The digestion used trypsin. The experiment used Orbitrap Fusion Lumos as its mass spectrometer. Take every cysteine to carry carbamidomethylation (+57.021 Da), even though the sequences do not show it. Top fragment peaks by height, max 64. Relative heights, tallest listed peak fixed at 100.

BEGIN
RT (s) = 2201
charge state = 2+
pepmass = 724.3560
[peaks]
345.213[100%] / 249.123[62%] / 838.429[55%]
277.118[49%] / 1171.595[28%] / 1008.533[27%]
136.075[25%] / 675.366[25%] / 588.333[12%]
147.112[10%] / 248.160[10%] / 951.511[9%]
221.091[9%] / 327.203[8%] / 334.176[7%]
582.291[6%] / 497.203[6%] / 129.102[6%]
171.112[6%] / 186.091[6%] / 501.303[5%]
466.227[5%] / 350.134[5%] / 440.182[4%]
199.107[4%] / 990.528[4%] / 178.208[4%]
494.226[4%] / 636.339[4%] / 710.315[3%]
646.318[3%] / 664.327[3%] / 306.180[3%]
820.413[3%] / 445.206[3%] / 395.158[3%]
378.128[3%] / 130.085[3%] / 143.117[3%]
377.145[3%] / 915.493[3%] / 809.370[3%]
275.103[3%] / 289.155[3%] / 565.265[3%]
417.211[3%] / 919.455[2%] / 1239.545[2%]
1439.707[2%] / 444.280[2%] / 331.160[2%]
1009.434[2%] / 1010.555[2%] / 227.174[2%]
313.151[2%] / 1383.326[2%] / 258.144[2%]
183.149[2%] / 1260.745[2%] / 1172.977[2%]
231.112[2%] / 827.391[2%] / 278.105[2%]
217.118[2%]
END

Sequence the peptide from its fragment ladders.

The 2+ precursor ion, m/z 724.3560, has neutral mass 1446.697 Da.

y series (read from the C-terminus; start 19.018, water plus a proton):
y1 147.112: +128.094 = K
y2 248.160: +101.048 = T
y3 345.213: +97.053 = P
y4 444.280: +99.067 = V
y5 501.303: +57.023 = G
y6 588.333: +87.030 = S
y7 675.366: +87.033 = S
y8 838.429: +163.063 = Y
y9 951.511: +113.082 = L/I
y10 1008.533: +57.022 = G
y11 1171.595: +163.062 = Y
From the last y ion to the intact peptide (MH+): 276.11 = a gap, perhaps E + F

The b-ion series, read from the N-terminus, with a start of 1.007 (one proton):
b2 277.118: +276.111 = a gap, perhaps E + F
b3 440.182: +163.064 = Y
b4 497.203: +57.021 = G

Together the steps give [gap 276.111]YGLYSSGVPTK, with each open stretch written as its mass. L = Leu or Ile.

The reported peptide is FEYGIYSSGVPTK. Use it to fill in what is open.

276.111 Da is FE, whose residues add up to 276.111.
The whole peptide comes to 1446.703 Da, against 1446.697 measured.

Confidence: 99%
Peak assignments: y1 +K (147.11); y2 +T (248.16); y3 +P (345.21); y4 +V (444.28); y5 +G (501.30); y6 +S (588.33); y7 +S (675.37); y8 +Y (838.43); y9 +I (951.51); y10 +G (1008.53); y11 +Y (1171.60); b2 +FE (277.12); b3 +Y (440.18); b4 +G (497.20); y1-H2O (129.10); y1-NH3 (130.09); y3-H2O (327.20); y8-H2O (820.41); y10-H2O (990.53); a2 (249.12); internal-GI-CO (143.12); internal-GI (171.11); internal-PT (199.11); internal-YG (221.09); internal-SSGV (331.16); internal-YGI (334.18); internal-EYG (350.13); internal-YSSG (395.16); imm Y (136.08)